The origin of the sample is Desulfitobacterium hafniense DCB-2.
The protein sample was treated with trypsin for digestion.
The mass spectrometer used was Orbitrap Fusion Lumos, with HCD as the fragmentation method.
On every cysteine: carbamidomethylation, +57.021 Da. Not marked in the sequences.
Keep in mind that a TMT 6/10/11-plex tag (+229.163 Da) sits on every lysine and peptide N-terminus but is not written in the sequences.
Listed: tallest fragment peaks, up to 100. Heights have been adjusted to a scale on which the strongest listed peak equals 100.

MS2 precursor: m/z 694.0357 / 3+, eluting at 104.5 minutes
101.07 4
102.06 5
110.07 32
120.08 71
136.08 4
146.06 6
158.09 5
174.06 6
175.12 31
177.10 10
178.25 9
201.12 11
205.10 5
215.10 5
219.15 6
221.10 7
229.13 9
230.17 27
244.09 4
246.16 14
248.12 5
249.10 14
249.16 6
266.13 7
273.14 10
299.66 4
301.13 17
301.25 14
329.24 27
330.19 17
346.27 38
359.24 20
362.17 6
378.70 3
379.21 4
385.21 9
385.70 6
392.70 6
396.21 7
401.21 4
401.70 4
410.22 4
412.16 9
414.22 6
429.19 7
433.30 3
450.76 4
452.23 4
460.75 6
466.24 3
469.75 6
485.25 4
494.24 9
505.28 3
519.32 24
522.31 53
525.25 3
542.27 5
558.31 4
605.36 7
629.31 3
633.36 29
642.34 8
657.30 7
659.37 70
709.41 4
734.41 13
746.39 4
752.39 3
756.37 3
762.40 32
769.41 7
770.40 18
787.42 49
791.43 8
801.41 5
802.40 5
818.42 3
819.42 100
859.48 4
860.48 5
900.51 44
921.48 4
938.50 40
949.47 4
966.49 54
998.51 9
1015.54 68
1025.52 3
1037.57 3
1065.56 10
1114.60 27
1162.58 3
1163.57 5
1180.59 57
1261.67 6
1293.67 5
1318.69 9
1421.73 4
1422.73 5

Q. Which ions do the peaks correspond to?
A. 175.12 [y1], 246.16 [y2], 359.24 [y3], 522.31 [y4], 659.37 [y5], 330.19 [y5^2+], 787.42 [y6], 900.51 [y7], 450.76 [y7^2+], 1015.54 [y8], 1114.60 [y9], 1261.67 [y10], 1318.69 [y11], 329.24 [b1], 519.32 [b2], 633.36 [b3], 762.40 [b4], 819.42 [b5], 966.49 [b6], 1065.56 [b7], 1180.59 [b8], 1293.67 [b9], 1421.73 [b10], 158.09 [y1-NH3], 229.13 [y2-NH3], 505.28 [y4-NH3], 642.34 [y5-NH3], 770.40 [y6-NH3], 385.70 [y6-NH3^2+], 998.51 [y8-NH3], 801.41 [b5-H2O], 802.40 [b5-NH3], 949.47 [b6-NH3], 1162.58 [b8-H2O], 1163.57 [b8-NH3], 301.25 [a1], 605.36 [a3], 734.41 [a4], 791.43 [a5], 938.50 [a6], 1037.57 [a7], 177.10 [internal GF-CO], 205.10 [internal GF], 215.10 [internal VD], 244.09 [internal NE], 266.13 [internal QH], 273.14 [internal HY-CO], 301.13 [internal HY], 362.17 [internal FVD], 379.21 [internal IQH], 414.22 [internal HYI], 429.19 [internal QHY], 485.25 [internal HYIA], 494.24 [internal DIQH], 542.27 [internal IQHY], 101.07 [imm. Q], 102.06 [imm. E], 110.07 [imm. H], 120.08 [imm. F], 136.08 [imm. Y], 230.17 [cleaved tag], 1422.73 [b10 iso1]

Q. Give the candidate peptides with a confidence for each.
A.
1. VW(+3.99)NEGFVDIQHYIAR	90%